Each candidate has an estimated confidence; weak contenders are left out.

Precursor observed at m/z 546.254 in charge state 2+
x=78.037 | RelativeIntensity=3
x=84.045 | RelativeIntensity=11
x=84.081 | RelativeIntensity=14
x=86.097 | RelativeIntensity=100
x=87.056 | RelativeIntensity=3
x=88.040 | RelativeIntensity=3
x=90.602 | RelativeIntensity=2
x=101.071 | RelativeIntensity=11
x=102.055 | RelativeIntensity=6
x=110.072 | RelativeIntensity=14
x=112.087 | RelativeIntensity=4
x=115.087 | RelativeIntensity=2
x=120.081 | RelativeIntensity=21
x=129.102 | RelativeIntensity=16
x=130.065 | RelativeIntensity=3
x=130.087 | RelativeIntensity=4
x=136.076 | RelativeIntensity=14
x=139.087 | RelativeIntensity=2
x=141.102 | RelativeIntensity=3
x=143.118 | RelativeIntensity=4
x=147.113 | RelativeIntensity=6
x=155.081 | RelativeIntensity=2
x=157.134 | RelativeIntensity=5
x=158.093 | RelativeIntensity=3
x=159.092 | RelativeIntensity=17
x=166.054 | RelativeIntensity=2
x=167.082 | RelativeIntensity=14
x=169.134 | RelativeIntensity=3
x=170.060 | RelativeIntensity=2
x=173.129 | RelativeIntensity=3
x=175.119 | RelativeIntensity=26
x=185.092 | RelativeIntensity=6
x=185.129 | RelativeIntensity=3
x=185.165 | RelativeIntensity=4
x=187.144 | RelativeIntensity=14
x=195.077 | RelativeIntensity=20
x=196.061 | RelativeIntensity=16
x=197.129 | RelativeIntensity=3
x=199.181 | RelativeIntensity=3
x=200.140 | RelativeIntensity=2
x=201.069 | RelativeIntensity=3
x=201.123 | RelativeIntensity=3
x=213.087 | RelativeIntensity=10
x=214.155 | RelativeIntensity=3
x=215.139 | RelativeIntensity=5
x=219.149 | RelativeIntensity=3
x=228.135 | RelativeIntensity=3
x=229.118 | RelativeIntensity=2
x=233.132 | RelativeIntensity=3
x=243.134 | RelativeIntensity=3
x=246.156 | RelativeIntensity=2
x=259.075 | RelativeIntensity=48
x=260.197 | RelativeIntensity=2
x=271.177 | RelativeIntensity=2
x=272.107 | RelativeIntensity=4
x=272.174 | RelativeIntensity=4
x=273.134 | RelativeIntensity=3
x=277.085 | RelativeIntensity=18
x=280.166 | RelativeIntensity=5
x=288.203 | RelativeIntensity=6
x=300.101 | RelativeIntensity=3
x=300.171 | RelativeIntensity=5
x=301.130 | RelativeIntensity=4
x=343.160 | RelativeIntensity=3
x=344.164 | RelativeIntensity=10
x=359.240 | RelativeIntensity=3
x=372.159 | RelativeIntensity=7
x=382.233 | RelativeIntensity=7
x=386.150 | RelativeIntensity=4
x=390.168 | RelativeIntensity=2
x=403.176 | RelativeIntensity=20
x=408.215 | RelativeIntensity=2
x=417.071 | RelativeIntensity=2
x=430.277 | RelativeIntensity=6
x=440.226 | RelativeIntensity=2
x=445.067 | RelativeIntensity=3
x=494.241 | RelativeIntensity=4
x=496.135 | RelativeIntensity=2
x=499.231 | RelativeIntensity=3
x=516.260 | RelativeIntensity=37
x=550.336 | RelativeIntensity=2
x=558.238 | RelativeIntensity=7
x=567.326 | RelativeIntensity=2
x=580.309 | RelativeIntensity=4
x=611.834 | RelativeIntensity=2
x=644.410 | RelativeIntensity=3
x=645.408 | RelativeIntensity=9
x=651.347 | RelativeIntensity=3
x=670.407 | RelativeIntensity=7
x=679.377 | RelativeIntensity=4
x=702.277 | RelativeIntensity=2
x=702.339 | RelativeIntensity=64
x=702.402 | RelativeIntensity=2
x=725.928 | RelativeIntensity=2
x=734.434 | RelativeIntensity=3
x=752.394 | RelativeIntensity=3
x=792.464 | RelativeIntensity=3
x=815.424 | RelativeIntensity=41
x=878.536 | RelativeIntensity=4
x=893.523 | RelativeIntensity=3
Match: EM(ox)IWLC(nem)R
Assignment confidence: 0.99
Next best: none
Chemical formula: C48H74N12O13S2
Calculated monoisotopic mass: 1090.4940 Da
Intensity explained: 54%
Cleavages seen: 5 of 6
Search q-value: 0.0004
Precursor neutral mass: 1090.493 Da
Order not fixed by the main ion series: E1-M2
Peak identities: immonium L/I = 86.10, y(4) = 702.34, b(2)-H2O = 259.08, y(5) = 815.42, y(3) = 516.26, y(1) = 175.12, y(2) = 403.18, b(2) = 277.09, immonium W = 159.09, immonium E-H2O = 84.05, b(2)-CH4SO = 213.09, b(3)-H2O = 372.16, b(4)-H2O = 558.24, a(1) = 102.06, internal-IW = 300.17, y(2)-NH3 = 386.15, immonium R-NH3 = 112.09, internal-IW-CO = 272.17, y(4)-NH3(2+) = 343.16, y(1)-NH3 = 158.09, y(3)-NH3 = 499.23, b(3) = 390.17, y(5)(2+) = 408.22

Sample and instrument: Organism: Drosophila melanogaster. The sample: strain: S2R+; material: cells; genotype: control knockdown (lacZ dsRNA). The proteins underwent trypsin digestion. Setup: Q Exactive Plus, HCD.